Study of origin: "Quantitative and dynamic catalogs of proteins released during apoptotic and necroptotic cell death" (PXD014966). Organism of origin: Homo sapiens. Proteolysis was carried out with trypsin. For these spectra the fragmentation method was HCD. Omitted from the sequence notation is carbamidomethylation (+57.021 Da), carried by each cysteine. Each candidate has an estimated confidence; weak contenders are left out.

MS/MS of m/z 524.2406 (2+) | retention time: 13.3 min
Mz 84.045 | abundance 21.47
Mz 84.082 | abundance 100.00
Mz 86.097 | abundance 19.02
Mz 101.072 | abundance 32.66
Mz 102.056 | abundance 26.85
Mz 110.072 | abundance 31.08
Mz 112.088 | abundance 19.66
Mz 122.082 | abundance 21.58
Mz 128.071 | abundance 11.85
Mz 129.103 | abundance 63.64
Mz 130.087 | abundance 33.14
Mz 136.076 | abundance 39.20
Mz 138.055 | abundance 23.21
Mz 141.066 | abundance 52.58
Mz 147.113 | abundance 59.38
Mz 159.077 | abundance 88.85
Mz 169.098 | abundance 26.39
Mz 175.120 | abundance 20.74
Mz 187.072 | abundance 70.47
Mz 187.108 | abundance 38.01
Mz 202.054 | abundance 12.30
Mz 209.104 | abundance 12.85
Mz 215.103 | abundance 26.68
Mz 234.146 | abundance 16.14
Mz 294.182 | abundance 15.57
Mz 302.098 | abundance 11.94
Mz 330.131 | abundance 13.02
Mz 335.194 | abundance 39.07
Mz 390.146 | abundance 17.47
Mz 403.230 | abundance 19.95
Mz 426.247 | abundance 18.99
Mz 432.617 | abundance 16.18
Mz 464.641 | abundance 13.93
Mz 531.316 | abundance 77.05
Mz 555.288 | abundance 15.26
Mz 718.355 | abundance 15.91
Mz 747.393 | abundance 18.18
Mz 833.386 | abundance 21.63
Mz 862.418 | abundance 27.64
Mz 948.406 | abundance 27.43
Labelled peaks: {"immonium E-H2O": 84.045, "immonium K-NH3": 84.082, "immonium E": 102.056, "immonium H": 110.072, "y1-H2O": 129.103, "y1-NH3": 130.087, "immonium Y": 136.076, "y1": 147.113, "a2": 187.108, "b2": 215.103, "b3": 330.131, "y4": 426.247, "y5": 555.288, "y6": 718.355, "y7": 833.386, "y8": 948.406}
Shortlist:
1. VDDYEHAAK (0.99)
PTMs: none
Molecular formula: C45H66N12O17
Precursor error: -0.2 ppm
Intensity explained: 45%
Source protein: mRNA cap guanine-N(7) methyltransferase (RNMT, O43148)
Protein positions: 434-442